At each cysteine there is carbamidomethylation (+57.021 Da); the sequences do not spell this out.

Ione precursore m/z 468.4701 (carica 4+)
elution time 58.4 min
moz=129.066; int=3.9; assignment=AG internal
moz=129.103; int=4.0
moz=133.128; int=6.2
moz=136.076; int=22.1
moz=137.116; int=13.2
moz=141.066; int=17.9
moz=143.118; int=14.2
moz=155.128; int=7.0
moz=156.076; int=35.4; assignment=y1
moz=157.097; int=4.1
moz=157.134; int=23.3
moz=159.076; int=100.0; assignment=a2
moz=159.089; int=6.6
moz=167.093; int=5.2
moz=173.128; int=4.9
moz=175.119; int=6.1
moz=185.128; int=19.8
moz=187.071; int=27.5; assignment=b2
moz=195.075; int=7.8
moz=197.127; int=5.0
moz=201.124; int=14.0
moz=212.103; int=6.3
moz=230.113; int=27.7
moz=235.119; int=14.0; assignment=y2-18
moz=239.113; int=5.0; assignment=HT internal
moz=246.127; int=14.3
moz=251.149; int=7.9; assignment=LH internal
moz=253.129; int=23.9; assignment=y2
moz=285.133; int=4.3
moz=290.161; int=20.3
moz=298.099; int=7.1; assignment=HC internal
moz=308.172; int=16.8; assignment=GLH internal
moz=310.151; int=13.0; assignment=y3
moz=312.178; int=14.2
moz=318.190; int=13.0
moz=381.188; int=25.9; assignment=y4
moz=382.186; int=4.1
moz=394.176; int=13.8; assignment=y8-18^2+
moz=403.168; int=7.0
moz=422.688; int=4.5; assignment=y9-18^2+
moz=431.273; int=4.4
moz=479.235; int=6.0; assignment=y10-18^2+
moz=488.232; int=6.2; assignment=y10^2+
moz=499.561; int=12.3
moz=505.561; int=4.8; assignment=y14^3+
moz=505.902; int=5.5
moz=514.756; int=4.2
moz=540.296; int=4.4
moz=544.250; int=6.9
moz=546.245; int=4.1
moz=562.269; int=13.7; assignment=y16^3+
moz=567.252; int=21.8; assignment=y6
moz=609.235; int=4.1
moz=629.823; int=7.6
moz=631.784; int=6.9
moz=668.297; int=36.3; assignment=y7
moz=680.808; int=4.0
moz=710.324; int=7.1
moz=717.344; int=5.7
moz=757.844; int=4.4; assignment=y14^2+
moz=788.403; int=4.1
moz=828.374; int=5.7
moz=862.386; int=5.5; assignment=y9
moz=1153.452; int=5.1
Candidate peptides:
1. DAGLHCLELGHTGEAGPH (prob. 0.99)
Modifications: only the fixed ones
Calculated mass: 1869.8428 Da
Cleavages seen: 10 of 17
Protein: Phosphoribosylformylglycinamidine synthase (PFAS, O15067)
Protein positions: 970-987
Neutral mass: 1869.851 Da

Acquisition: Sample from Homo sapiens. Experimental condition: material: cultured cells; fraction: HILIC fraction 12. The spectra were recorded with HCD fragmentation.